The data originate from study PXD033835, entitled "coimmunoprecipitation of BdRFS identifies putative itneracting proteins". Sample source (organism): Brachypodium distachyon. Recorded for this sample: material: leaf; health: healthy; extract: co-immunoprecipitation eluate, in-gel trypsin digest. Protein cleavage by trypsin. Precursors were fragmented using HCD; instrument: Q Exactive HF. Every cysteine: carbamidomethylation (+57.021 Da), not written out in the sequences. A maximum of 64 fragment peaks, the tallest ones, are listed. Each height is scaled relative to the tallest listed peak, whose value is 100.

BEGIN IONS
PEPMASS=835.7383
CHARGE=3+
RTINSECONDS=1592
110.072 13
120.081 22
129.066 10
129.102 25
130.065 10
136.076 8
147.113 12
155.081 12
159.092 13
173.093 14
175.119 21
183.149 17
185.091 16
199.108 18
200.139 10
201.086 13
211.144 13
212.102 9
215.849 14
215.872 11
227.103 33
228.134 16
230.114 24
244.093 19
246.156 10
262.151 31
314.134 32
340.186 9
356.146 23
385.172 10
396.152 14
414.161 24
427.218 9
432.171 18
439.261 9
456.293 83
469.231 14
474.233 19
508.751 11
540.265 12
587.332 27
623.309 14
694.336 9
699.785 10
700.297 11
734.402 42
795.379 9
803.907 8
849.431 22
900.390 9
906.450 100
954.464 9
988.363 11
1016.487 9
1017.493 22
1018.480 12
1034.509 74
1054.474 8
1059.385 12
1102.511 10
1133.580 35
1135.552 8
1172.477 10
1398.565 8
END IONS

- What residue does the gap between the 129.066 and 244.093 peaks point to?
  The residue matching the gap of 115.027 is aspartate (D), residue mass 115.027.

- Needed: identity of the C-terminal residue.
  Arginine, i.e. R.

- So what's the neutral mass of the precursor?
  The expression (m/z − 1.00728) × 3 evaluates to 2504.193 Da.

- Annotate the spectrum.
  {"y(1)": 175.12, "y(2)": 246.16, "y(4)": 456.29, "y(5)": 587.33, "y(6)": 734.40, "y(7)": 849.43, "y(8)": 906.45, "y(9)": 1034.51, "y(10)": 1133.58, "b(2)": 129.07, "b(3)": 244.09, "b(5)": 432.17, "b(9)": 900.39, "y(9)-H2O++": 508.75, "b(5)-H2O": 414.16, "b(11)-H2O": 1054.47, "int(AT-H2O)": 155.08, "int(AT)": 173.09, "int(PI-CO)": 183.15, "int(TP)": 199.11, "int(QV-CO)": 200.14, "int(PI)": 211.14, "int(TQ-H2O)": 212.10, "int(PE)": 227.10, "int(QV)": 228.13, "int(TQ)": 230.11, "int(PEE)": 356.15, "int(PEEL)": 469.23, "int(PEELA)": 540.27, "immonium F": 120.08}

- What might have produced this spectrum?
  AGDSTPEELATATQVQGDFMPIAR
Confidence: 99%
Close rivals: -

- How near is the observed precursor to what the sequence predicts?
  The calculated m/z equals 835.7357; accordingly, the error equals +3.1 ppm.

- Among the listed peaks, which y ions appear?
  y1, y2, y4, y5, y6, y7, y8, y9 and y10.

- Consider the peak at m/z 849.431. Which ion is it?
  The ion observed at m/z 849.431 is y(7). It represents the last 7 residues (DFMPIAR), charge 1+.

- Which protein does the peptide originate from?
  60S ribosomal protein L13 (LOC100830340, I1I1B1), residues 135 to 158.